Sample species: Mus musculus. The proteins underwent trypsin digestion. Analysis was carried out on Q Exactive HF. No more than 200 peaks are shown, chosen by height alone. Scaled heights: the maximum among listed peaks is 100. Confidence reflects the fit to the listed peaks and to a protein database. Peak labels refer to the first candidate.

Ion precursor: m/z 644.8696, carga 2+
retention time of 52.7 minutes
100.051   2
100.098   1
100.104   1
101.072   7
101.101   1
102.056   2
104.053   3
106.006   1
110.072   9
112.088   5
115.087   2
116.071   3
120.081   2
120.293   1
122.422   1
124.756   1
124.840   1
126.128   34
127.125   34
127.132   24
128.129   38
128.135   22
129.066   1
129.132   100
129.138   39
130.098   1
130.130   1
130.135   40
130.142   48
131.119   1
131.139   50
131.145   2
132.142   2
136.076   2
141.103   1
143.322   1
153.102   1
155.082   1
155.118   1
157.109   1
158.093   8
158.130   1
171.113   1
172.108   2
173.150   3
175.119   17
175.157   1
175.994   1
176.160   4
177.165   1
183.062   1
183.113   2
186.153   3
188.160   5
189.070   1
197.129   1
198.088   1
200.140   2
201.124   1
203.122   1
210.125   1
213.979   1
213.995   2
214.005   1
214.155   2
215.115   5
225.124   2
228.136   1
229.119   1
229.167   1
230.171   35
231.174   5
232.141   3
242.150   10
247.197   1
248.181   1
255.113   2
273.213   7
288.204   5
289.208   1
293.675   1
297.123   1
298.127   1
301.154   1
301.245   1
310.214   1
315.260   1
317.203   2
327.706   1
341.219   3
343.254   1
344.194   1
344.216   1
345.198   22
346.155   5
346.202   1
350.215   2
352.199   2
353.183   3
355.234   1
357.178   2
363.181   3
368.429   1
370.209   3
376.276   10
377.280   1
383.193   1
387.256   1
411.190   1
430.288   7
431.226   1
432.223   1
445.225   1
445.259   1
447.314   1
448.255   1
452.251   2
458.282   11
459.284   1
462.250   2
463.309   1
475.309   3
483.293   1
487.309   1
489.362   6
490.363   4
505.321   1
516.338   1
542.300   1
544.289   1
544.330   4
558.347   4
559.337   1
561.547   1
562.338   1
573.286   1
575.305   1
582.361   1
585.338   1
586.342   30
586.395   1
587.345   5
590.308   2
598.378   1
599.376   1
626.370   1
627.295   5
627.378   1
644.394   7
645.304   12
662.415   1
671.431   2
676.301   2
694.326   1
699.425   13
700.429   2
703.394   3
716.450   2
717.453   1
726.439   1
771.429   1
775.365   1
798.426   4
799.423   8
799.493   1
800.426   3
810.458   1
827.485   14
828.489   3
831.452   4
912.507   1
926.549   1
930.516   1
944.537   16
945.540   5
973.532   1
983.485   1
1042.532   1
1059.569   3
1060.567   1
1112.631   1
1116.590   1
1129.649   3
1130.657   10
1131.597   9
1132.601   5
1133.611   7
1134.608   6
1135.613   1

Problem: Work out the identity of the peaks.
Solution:
* 175.12 = y1 +R
* 232.14 = y2 +G
* 363.18 = y3 +M
* 462.25 = y4 +V
* 590.31 = y5 +Q
* 703.39 = y6 +I
* 352.20 = y6++
* 831.45 = y7 +Q
* 944.54 = y8 +I
* 345.20 = b1 +(tmt)-D
* 458.28 = b2 +I
* 586.34 = b3 +Q
* 699.43 = b4 +I
* 827.49 = b5 +Q
* 926.55 = b6 +V
* 157.11 = y1-H2O
* 158.09 = y1-NH3
* 215.12 = y2-NH3
* 346.16 = y3-NH3
* 445.23 = y4-NH3
* 573.29 = y5-NH3
* 810.46 = b5-NH3
* 317.20 = a1
* 430.29 = a2
* 558.35 = a3
* 671.43 = a4
* 799.49 = a5
* 189.07 = internal MG
* 200.14 = internal QV-CO
* 214.16 = internal IQ-CO
* 228.14 = internal QV
* 242.15 = internal IQ
* 341.22 = internal IQV
* 355.23 = internal IQI
* 370.21 = internal QIQ
* 483.29 = internal IQIQ
* 101.07 = imm Q
* 104.05 = imm M
* 112.09 = imm R-NH3
* 230.17 = whole tag
* 126.13 = tag reporter
* 127.13 = tag reporter
* 127.13 = tag reporter
* 128.13 = tag reporter
* 128.14 = tag reporter
* 129.13 = tag reporter
* 129.14 = tag reporter
* 130.13 = tag reporter
* 130.14 = tag reporter
* 130.14 = tag reporter
* 131.14 = tag reporter
* 131.15 = tag reporter
* 132.14 = tag reporter isotope
* 231.17 = whole tag isotope
* 346.20 = b1 isotope
* 459.28 = b2 isotope
* 587.35 = b3 isotope
* 700.43 = b4 isotope
* 828.49 = b5 isotope
* 945.54 = y8 isotope

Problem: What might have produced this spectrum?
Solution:
* (tmt)-DIQIQVMGR | very strong

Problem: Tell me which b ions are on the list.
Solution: b1, b2, b3, b4, b5 and b6.

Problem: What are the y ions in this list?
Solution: y1, y2, y3, y4, y5, y6, y7 and y8.

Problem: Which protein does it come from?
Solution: Adenylyl cyclase-associated protein 2 (Cap2, Q9CYT6), residues 398 to 406.

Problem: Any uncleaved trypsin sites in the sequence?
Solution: No, none.